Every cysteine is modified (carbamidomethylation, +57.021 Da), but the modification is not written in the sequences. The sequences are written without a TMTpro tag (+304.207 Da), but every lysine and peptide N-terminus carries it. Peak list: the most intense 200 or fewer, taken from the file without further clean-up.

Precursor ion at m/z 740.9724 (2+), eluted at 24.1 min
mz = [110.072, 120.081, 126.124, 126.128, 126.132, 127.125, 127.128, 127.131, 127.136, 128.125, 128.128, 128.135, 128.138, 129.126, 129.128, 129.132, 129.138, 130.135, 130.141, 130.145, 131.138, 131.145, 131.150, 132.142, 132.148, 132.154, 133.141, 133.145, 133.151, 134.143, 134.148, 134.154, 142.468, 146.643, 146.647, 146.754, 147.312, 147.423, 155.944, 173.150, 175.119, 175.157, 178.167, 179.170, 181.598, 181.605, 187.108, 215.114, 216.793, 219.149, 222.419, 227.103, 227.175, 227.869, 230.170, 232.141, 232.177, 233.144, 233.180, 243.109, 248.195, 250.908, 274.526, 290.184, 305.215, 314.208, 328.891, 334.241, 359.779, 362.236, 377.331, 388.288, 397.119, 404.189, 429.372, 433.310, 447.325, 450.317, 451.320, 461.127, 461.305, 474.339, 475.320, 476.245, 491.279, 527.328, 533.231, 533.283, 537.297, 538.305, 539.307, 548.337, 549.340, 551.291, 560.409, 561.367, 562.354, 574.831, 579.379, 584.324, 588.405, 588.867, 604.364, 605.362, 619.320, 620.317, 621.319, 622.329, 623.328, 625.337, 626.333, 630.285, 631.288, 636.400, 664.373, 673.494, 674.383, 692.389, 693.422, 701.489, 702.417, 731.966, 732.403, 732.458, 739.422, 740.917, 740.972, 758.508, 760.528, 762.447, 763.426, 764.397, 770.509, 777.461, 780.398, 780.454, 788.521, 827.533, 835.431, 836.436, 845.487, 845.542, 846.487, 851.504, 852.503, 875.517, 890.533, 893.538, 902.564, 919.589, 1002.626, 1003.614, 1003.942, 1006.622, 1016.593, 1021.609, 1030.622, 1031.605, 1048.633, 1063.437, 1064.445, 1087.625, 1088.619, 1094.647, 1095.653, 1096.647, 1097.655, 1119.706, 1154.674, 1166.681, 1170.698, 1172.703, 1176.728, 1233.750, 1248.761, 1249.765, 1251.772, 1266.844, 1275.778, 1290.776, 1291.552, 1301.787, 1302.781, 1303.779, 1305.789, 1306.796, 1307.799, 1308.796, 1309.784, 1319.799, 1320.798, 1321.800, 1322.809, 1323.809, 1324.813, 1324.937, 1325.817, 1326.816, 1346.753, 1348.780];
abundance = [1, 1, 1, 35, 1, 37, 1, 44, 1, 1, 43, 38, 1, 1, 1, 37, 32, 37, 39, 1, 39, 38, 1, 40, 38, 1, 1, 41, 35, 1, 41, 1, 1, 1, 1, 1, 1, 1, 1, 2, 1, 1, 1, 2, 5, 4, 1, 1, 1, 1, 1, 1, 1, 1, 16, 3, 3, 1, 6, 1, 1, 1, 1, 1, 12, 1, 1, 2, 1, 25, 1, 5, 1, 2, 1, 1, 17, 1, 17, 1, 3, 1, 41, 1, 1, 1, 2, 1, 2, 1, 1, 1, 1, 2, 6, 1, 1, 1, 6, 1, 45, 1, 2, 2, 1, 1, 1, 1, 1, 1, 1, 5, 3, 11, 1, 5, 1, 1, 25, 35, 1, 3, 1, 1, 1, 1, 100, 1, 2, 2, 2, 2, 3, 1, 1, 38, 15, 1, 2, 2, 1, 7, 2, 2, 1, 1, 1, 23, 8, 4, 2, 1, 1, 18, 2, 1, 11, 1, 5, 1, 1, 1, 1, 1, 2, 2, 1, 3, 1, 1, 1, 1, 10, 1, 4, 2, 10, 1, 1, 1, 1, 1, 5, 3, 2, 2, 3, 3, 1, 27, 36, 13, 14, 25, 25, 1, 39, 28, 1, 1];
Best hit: GILLSGGQK [99%]
Theoretical neutral mass: 1479.9270 Da | Precursor error: +2.2 ppm | Explained intensity: 73% | From protein: ATP-binding cassette sub-family B member 10, mitochondrial (Abcb10, Q9JI39) | Residues: 596-604 | Species: Mus musculus | Residues the ladder does not order: none
Peak annotations:
m/z 451.320: y1
m/z 579.379: y2
m/z 636.400: y3
m/z 693.422: y4
m/z 780.454: y5
m/z 893.538: y6
m/z 1006.622: y7
m/z 1119.706: y8
m/z 362.236: b1
m/z 475.320: b2
m/z 588.405: b3
m/z 701.489: b4
m/z 788.521: b5
m/z 845.542: b6
m/z 902.564: b7
m/z 1030.622: b8
m/z 433.310: y1-H2O
m/z 561.367: y2-H2O
m/z 562.354: y2-NH3
m/z 762.447: y5-H2O
m/z 763.426: y5-NH3
m/z 770.509: b5-H2O
m/z 827.533: b6-H2O
m/z 334.241: a1
m/z 447.325: a2
m/z 560.409: a3
m/z 673.494: a4
m/z 760.528: a5
m/z 1002.626: a8
m/z 731.966: prec-H2O(2+)
m/z 732.458: prec-NH3(2+)
m/z 740.972: prec(2+)
m/z 227.175: int. IL
m/z 243.109: int. GGQ
m/z 314.208: int. LLS
m/z 305.215: whole tag
m/z 126.124: reporter
m/z 126.128: reporter
m/z 126.132: reporter
m/z 127.125: reporter
m/z 127.128: reporter
m/z 127.131: reporter
m/z 127.136: reporter
m/z 128.125: reporter
m/z 128.128: reporter
m/z 128.135: reporter
m/z 128.138: reporter
m/z 129.126: reporter
m/z 129.128: reporter
m/z 129.132: reporter
m/z 129.138: reporter
m/z 130.135: reporter
m/z 130.141: reporter
m/z 130.145: reporter
m/z 131.138: reporter
m/z 131.145: reporter
m/z 131.150: reporter
m/z 132.142: reporter
m/z 132.148: reporter
m/z 132.154: reporter
m/z 133.141: reporter
m/z 133.145: reporter
m/z 133.151: reporter
m/z 134.143: reporter
m/z 134.148: reporter
m/z 134.154: reporter

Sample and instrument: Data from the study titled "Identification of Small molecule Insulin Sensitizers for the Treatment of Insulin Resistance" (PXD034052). The sample material stems from Mus musculus. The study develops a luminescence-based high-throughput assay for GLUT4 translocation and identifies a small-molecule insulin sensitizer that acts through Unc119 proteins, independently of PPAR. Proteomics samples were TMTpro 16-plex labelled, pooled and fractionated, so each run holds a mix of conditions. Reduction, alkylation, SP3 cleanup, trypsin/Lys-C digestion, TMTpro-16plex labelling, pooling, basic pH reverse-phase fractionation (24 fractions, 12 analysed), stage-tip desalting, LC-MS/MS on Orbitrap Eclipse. enzyme=trypsin. Instrument: Orbitrap Eclipse (fragmentation by HCD).